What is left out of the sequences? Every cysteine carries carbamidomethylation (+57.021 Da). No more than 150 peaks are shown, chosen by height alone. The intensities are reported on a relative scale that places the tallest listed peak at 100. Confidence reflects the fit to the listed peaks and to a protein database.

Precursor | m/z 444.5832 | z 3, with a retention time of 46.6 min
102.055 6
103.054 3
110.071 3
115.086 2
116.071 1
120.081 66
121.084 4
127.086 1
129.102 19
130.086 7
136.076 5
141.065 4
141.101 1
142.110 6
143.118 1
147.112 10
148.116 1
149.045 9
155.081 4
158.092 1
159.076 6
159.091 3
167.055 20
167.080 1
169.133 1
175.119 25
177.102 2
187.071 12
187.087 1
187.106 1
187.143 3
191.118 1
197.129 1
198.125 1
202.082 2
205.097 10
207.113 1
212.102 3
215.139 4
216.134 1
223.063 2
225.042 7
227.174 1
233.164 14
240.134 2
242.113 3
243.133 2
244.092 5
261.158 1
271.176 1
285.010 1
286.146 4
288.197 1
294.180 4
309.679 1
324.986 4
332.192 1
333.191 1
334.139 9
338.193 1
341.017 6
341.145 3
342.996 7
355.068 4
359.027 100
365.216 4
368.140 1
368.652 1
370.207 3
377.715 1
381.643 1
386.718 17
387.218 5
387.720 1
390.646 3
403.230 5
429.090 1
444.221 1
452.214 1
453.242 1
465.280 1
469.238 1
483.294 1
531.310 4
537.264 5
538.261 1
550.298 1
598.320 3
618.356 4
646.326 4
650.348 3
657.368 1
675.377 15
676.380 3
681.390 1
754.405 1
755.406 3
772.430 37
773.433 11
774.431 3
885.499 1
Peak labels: y1 +R 175.119 | y3 +VE 403.230 | y5 +SK 618.356 | y5++ 309.679 | y6 +G 675.377 | y6++ 338.193 | y7 +P 772.430 | y7++ 386.718 | b2 +LF 261.158 | y1-NH3 158.092 | y7-NH3 755.406 | y7-H2O++ 377.715 | a2 233.164 | PGS internal 242.113 | FGE internal 334.139 | PGSK internal 370.207 | PGSKVE internal 598.320 | imm. E 102.055 | imm. F 120.081 | imm. F 13C 121.084 | y7++ 13C 387.218 | y7++ 13C2 387.720 | y6 13C 676.380 | y7 13C 773.433 | y7 13C2 774.431
Rank 1: LFGELPGSKVER
ID confidence: 0.99
Precursor mass error: +2.5 ppm
Source protein: Bifunctional NAD(P)H-hydrate repair enzyme (nnrD, A0A1I7N230)
Location: 402-413

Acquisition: Biological source: Hyphomicrobium sp. MC8b. Experimental condition: strain: MC8b; material: cells; medium: mineral minimal medium; time: exponential phase; genome: PRJEB40967. enzyme=trypsin. Which instrument? Q Exactive HF.